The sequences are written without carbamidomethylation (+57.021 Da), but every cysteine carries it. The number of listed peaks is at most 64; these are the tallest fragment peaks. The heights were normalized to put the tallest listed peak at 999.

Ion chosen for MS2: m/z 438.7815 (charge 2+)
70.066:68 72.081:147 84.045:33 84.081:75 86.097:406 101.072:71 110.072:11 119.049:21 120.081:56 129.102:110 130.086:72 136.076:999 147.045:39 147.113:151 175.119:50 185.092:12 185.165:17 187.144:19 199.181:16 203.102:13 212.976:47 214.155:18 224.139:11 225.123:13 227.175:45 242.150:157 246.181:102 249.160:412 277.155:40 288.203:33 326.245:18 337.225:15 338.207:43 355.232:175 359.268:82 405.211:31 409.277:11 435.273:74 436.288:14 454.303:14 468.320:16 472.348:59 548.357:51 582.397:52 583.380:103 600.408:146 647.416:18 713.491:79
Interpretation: YLQLLVK
Conf.: secure, 99%
Next best: -
Modifications: none; Precursor mass error: +0.5 ppm; Backbone bonds with an ion: 6 of 6; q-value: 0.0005; Measured neutral mass: 875.548 Da; Order taken from the database: none
What each peak is: 72.08 -> imm(V), 84.05 -> imm(Q-NH3), 84.08 -> imm(K-NH3), 86.10 -> imm(L/I), 101.07 -> imm(Q), 129.10 -> y1-H2O, 130.09 -> y1-NH3, 136.08 -> imm(Y), 147.11 -> y1, 199.18 -> int. LL-CO, 214.16 -> int. LQ-CO, 227.18 -> int. LL, 242.15 -> int. LQ, 246.18 -> y2, 249.16 -> a2, 277.16 -> b2, 326.25 -> int. LLV, 355.23 -> int. LQL, 359.27 -> y3, 405.21 -> b3, 454.30 -> int. QLLV, 468.32 -> int. LQLL, 472.35 -> y4, 583.38 -> y5-NH3, 600.41 -> y5, 713.49 -> y6

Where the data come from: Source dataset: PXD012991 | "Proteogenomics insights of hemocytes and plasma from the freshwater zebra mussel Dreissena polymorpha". Sample origin: Dreissena polymorpha. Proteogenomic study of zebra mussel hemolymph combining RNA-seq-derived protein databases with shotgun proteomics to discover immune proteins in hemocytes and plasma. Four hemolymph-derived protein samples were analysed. Digestion protease: trypsin. MS/MS acquired on Q Exactive.